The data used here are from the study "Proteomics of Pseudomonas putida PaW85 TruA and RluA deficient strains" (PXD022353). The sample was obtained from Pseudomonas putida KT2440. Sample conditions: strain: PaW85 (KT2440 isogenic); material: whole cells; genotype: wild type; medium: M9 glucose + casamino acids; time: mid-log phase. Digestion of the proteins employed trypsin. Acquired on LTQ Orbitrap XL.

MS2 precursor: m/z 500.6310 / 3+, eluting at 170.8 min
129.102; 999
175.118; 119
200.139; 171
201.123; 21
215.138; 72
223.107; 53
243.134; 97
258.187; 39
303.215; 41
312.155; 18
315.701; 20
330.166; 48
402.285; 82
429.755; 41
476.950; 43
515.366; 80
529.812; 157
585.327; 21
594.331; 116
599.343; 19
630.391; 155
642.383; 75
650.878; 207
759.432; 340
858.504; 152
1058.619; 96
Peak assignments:
175.118: y1 +R
303.215: y2 +K
402.285: y3 +V
515.366: y4 +L
258.187: y4 2+
630.391: y5 +D
315.701: y5 2+
759.432: y6 +E
858.504: y7 +V
429.755: y7 2+
1058.619: y9 +SL
529.812: y9 2+
594.331: y10 2+ +E
650.878: y11 2+ +L
476.950: y12 3+ +K
200.139: b2 +AK
642.383: b6
599.343: b11 2+
585.327: y10-H2O 2+
201.123: internal SL
215.138: internal LE-CO
243.134: internal LE
312.155: internal LES-H2O
330.166: internal LES
Call: AKLESLVEDLVKR (prob. 99%)
PTMs: none | Formula: C66H118N18O21 | Theoretical neutral mass: 1498.8719 Da | Error: -0.5 ppm | Matched intensity: 68% | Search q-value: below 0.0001 | From protein: Chaperone protein DnaK (dnaK, Q88DU2) | Organism: Pseudomonas putida | Measured neutral mass: 1498.871 Da | Order taken from the database: S5-L6